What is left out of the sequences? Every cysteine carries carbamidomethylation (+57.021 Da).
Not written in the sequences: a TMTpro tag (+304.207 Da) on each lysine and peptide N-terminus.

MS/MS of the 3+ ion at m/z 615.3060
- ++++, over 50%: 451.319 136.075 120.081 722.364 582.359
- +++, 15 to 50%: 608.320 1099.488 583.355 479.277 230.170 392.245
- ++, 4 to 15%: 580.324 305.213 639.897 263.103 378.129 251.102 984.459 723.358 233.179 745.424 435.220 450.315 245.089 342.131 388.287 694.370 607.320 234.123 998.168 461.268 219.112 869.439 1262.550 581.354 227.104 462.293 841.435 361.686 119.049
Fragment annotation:
y1 +K 451.32
y2 +M 582.36
y3 +Y 745.42
b1 +S 392.25
b2 +S 479.28
b3 +E 608.32
b4 +N 722.36
b5 +F 869.44
b6 +D 984.46
b7 +D 1099.49
b8 +Y 1262.55
b2-H2O 461.27
a3 580.32
a4 694.37
a5 841.44
internal FD 263.10
internal FDD 378.13
immonium F 120.08
immonium Y 136.08
whole tag 305.21
Best candidate: SSENFDDYMK (99%)
Elemental formula: C68[13C]14H124N14[15N]4O27S
Calculated mass: 1842.8955 Da
Mass error: +0.4 ppm
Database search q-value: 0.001
Peptide ends: one end was not made by the enzyme
Residues the ladder does not order: none

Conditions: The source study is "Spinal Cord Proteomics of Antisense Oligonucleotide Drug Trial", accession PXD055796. The sample analysed here came from Homo sapiens. Protein cleavage by trypsin. Setup: Orbitrap Astral, HCD.